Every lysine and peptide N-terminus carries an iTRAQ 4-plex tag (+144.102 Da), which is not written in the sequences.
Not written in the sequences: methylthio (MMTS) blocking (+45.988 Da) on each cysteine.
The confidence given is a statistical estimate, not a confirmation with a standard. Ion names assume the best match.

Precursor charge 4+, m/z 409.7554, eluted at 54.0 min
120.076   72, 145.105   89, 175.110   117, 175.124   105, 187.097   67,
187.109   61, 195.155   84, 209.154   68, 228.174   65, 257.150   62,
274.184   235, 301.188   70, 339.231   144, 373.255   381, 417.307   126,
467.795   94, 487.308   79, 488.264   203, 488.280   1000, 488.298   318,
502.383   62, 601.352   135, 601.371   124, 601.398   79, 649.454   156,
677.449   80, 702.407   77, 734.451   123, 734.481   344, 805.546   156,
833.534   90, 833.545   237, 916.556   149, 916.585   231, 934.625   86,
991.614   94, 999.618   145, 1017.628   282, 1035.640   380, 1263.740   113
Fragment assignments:
274.184	y2 +VR
373.255	y3 +V
488.280	y4 +D
601.371	y5 +L
301.188	y5²⁺
702.407	y6 +T
417.307	b1 +K
209.154	b1²⁺
677.449	b3 +LF
339.231	b3²⁺
734.481	b4 +G
833.545	b5 +V
467.795	b6²⁺ +T
1035.640	b7 +T
1263.740	b9 +LD
601.352	y11-H2O²⁺
916.585	b6-H2O
1017.628	b7-H2O
502.383	a2
649.454	a3
805.546	a5
Candidate: KLFGVTTLDVVR
Confidence: 99%
Other contenders: none in contention
Mods: only the fixed ones
Monoisotopic mass: 1634.9963 Da
Mass error: -2.3 ppm
Bond coverage: 9 of 11
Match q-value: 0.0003
Precursor neutral mass: 1634.992 Da

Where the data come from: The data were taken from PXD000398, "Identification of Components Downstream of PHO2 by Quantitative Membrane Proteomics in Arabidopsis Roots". Species: Arabidopsis thaliana. Protease used: trypsin. The instrument in this experiment was TripleTOF 5600.